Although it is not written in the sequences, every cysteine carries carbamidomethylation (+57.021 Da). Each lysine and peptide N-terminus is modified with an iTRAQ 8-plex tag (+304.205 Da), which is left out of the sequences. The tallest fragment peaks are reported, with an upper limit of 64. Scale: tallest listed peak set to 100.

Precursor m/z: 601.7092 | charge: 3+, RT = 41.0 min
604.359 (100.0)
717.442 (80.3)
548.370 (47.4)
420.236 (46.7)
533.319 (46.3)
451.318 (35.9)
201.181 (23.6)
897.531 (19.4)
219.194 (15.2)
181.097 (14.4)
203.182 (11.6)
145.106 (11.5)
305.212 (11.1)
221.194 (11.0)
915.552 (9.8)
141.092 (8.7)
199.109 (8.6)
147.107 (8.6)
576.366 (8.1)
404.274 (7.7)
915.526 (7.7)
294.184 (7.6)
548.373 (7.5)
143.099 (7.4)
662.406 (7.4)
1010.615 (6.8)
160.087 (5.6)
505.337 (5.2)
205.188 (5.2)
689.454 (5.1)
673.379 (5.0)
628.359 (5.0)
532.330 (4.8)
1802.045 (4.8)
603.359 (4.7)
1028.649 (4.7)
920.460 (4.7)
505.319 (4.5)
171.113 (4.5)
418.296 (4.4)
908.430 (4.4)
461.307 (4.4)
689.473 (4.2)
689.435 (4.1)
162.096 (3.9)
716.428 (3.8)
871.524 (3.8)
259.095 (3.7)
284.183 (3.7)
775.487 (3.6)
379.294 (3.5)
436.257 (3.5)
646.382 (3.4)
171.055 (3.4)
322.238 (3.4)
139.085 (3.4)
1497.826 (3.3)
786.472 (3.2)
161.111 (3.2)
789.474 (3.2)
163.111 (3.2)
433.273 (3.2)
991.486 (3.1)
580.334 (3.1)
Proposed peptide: DLALPTLLNPK
How sure: very high
Formula: C69[13C]14H143N19[15N]2O22; Calculated monoisotopic mass: 1802.1127 Da; Matched intensity: 64%; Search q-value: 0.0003; Order not fixed by the main ion series: P5-T6
Matched peaks: PT-CO internal = 171.113, PT-H2O internal = 181.097, PT internal = 199.109, tag ion = 305.212, b1 = 420.236, y1 = 451.318, a2 = 505.337, b2 = 533.319, y2 = 548.370, a3 = 576.366, b3 = 604.359, y3 = 662.406, b4 = 717.442, y4 = 775.487, b6-H2O = 897.531, b6 = 915.552, b7-H2O = 1010.615, b7 = 1028.649

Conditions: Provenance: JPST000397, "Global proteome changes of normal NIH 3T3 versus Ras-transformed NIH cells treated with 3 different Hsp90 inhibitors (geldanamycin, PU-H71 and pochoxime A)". Sample: Mus musculus. The digest was prepared with trypsin. Data acquired on TripleTOF 5600.